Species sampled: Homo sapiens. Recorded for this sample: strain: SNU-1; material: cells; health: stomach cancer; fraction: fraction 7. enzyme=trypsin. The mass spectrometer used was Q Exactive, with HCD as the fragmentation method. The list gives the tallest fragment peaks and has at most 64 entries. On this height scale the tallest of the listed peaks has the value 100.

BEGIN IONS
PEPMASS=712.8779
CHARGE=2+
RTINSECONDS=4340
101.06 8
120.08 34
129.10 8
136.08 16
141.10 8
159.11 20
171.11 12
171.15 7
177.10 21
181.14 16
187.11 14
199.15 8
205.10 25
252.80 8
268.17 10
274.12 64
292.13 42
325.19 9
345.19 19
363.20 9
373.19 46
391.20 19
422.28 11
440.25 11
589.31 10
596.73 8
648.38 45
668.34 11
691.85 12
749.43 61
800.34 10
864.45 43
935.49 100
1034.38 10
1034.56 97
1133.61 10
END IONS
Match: GFSVVADTPELQR(+6)
Conf.: 0.99
Not ruled out: n/a
PTMs: a heavy SILAC label on R13 | Elemental formula: C56[13C]6H99N17O21 | Theoretical neutral mass: 1423.7403 Da | Precursor error: +0.7 ppm | Bonds covered: 9 of 12 | Protein's organism: Homo sapiens
Matched peaks: imm(F) = 120.08; SV-CO internal = 159.11; VA internal = 171.11; VV-CO internal = 171.15; a2 = 177.10; y1 = 181.14; SV internal = 187.11; VV internal = 199.15; b2 = 205.10; b3-H2O = 274.12; b3 = 292.13; a4 = 363.20; b4-H2O = 373.19; b4 = 391.20; y3 = 422.28; y5 = 648.38; y6 = 749.43; y7 = 864.45; y8 = 935.49; y9 = 1034.56